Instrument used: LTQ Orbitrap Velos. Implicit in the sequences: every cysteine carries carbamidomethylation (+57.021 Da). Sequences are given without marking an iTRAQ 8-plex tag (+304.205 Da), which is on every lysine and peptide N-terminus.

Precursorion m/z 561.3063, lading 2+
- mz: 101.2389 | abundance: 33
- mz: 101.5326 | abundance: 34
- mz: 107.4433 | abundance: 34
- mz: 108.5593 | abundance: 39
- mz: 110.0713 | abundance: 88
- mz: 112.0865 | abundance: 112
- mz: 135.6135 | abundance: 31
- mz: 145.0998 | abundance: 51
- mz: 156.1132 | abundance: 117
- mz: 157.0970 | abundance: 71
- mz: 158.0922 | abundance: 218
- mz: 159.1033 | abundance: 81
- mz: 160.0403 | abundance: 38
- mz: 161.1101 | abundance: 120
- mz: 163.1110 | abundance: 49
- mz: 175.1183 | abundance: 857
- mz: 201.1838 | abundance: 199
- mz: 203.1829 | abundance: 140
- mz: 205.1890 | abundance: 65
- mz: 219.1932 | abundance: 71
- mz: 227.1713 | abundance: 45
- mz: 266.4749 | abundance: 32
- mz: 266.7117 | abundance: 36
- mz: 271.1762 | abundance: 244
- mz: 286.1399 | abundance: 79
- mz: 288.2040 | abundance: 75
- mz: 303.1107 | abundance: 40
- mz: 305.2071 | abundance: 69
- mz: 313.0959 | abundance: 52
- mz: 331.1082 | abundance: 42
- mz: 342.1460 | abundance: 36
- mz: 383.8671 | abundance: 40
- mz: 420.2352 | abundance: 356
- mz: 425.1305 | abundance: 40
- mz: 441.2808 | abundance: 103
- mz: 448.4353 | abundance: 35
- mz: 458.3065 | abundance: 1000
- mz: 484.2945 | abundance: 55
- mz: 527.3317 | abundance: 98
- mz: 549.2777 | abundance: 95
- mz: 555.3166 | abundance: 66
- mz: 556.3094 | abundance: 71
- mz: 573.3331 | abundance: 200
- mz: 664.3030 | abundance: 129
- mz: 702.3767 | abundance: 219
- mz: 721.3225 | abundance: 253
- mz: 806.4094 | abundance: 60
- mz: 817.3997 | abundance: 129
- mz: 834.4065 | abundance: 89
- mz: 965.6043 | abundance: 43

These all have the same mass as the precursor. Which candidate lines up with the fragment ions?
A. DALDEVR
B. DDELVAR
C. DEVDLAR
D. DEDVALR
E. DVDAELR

D fits best.

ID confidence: 99%
Ions assigned: 458.31 = y4 | 175.12 = y1 | 420.24 = b1 | 271.18 = y2-NH3 | 702.38 = y6 | 158.09 = y1-NH3 | 573.33 = y5 | 664.30 = b3 | 112.09 = imm R-NH3 | 441.28 = y4-NH3 | 549.28 = b2 | 834.41 = b5 | 286.14 = internal DVA | 288.20 = y2 | 556.31 = y5-NH3 | 305.21 = intact tag | 555.32 = y5-H2O | 806.41 = a5